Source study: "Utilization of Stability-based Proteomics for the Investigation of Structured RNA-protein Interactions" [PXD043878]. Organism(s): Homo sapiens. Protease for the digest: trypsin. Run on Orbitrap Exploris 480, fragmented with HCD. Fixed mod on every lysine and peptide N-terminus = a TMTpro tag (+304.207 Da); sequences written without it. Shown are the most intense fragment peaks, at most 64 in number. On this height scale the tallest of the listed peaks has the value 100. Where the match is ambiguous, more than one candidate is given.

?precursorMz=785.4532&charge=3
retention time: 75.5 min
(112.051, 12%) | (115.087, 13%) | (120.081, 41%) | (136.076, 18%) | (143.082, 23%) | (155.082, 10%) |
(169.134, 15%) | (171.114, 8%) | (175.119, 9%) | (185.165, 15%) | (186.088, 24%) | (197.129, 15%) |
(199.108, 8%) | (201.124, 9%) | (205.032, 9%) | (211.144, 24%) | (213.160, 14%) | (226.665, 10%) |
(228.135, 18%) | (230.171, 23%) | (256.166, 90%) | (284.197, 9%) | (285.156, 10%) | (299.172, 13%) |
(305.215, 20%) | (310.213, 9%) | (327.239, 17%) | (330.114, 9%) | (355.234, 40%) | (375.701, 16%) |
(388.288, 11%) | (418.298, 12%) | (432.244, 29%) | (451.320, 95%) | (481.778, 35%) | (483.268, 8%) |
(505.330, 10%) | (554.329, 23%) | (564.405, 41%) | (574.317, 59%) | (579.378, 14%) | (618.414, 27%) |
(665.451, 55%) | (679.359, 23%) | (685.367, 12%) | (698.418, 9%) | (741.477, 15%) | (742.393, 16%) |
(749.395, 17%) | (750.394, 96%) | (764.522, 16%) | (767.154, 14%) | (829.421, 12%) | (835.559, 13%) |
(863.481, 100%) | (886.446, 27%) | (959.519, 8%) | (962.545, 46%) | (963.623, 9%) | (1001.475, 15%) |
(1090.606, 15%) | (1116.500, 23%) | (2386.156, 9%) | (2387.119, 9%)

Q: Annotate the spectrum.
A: [(451.320, "y1"), (564.405, "y2"), (665.451, "y3"), (764.522, "y4"), (835.559, "y5"), (963.623, "y7"), (679.359, "b4"), (750.394, "b5"), (863.481, "b6"), (962.545, "b7"), (1090.606, "b8"), (284.197, "internal ALV"), (285.156, "internal VQG"), (299.172, "internal QGL"), (305.215, "whole tag")]

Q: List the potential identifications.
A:
1) STGEALVQGLMGAAVTLK: 0.99